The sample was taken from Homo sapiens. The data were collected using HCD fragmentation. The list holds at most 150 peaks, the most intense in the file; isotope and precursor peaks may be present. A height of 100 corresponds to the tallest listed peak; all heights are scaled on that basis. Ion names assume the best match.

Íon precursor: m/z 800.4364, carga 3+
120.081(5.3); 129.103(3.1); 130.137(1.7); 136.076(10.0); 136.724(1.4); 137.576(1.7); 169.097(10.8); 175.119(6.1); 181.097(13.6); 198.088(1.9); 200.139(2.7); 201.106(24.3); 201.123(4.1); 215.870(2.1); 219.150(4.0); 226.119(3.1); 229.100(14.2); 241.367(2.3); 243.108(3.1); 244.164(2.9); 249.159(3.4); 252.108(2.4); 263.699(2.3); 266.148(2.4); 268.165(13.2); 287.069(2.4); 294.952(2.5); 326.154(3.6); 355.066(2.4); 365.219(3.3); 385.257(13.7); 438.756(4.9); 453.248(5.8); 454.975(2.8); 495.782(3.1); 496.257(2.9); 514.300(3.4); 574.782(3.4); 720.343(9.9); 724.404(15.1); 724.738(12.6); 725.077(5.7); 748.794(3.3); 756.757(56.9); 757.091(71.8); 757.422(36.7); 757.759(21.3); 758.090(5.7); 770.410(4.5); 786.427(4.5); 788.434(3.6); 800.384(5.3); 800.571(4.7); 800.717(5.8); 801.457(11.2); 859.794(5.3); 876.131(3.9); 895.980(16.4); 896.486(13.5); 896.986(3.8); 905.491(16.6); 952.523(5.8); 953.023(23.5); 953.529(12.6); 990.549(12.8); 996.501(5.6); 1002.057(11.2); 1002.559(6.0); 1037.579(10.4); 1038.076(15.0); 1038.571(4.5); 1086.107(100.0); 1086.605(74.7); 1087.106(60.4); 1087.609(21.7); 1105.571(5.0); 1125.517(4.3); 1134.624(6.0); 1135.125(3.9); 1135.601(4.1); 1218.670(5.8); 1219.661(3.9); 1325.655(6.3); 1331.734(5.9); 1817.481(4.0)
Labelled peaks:
- y1+ +R, 175.119
- y3+ +PI, 385.257
- y4+ +E, 514.300
- y7++ +PHK, 438.756
- y8+ +N, 990.549
- y8++, 495.782
- y9+ +D, 1105.571
- y10+ +L, 1218.670
- y11+ +L, 1331.734
- y13++ +ML, 788.434
- y15++ +SQ, 895.980
- y16++ +I, 952.523
- y17++ +V, 1002.057
- y18++ +A, 1037.579
- y19++ +P, 1086.107
- y19+++, 724.404
- y20++ +P, 1134.624
- y20+++, 756.757
- b2+ +MP, 229.100
- b3+ +P, 326.154
- b5+ +AV, 496.257
- a2+, 201.106
- PA internal, 169.097
- IS internal, 201.123
- PPA internal, 266.148
- PAV internal, 268.165
- PPAV internal, 365.219
- y19+++ 13C, 724.738
- y19+++ 13C2, 725.077
- y20+++ 13C, 757.091
- y20+++ 13C2, 757.422
- y20+++ 13C3, 757.759
- y15++ 13C, 896.486
- y15++ 13C2, 896.986
- y17++ 13C, 1002.559
- y18++ 13C, 1038.076
- y18++ 13C2, 1038.571
- y19++ 13C, 1086.605
- y19++ 13C2, 1087.106
- y19++ 13C3, 1087.609
- y20++ 13C, 1135.125
Proposed peptide: MPPAVISQMLLLDNPHKEPIR
Est. probability: 0.99
Formula: C107H179N29O29S2; Calculated monoisotopic mass: 2398.2865 Da; Precursor mass error: +0.4 ppm; Share of listed intensity explained: 76%; Cleavages seen: 15 of 20; Precursor neutral mass: 2398.287 Da